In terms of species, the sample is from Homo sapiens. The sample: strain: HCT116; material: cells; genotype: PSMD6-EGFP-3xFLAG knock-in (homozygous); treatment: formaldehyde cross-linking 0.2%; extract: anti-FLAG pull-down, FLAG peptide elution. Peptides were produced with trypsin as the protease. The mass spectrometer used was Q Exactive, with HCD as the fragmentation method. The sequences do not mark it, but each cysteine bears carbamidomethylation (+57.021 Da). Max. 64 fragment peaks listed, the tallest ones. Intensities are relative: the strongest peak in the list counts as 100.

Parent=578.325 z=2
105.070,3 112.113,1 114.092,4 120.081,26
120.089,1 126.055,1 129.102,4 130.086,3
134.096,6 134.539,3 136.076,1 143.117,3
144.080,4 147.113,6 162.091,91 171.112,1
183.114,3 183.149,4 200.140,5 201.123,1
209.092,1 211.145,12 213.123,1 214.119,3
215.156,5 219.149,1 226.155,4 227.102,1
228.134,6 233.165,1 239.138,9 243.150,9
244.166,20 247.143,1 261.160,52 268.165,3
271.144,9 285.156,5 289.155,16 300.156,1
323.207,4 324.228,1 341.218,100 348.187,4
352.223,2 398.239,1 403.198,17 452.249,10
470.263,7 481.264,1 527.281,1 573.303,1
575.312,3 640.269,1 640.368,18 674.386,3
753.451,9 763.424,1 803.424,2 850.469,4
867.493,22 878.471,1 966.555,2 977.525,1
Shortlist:
* (+42.01)-FVNLGIEPPK, good, 90%
Mods: acetylation on the N-terminus | Molecular formula: C55H86N12O15 | Theoretical neutral mass: 1154.6336 Da | Bonds covered: 9 of 9 | From protein: 26S proteasome regulatory subunit 7 (PSMC2, P35998) | Residues: 201-210 | Species: Homo sapiens | Measured neutral mass: 1154.635 Da
Marked peaks: 147.113 (y1 +K) | 244.166 (y2 +P) | 341.218 (y3 +P) | 470.263 (y4 +E) | 640.368 (y6 +GI) | 753.451 (y7 +L) | 867.493 (y8 +N) | 966.555 (y9 +V) | 289.155 (b2 +(+42.01)-FV) | 403.198 (b3 +N) | 573.303 (b5 +LG) | 129.102 (y1-H2O) | 130.086 (y1-NH3) | 226.155 (y2-H2O) | 323.207 (y3-H2O) | 452.249 (y4-H2O) | 850.469 (y8-NH3) | 271.144 (b2-H2O) | 162.091 (a1) | 261.160 (a2) | 143.117 (int(LG-CO)) | 171.112 (int(LG)) | 200.140 (int(NL-CO)) | 209.092 (int(EP-H2O)) | 214.119 (int(VN)) | 227.102 (int(EP)) | 228.134 (int(NL)) | 285.156 (int(NLG)) | 300.156 (int(GIE)) | 398.239 (int(NLGI)) | 120.081 (F immonium)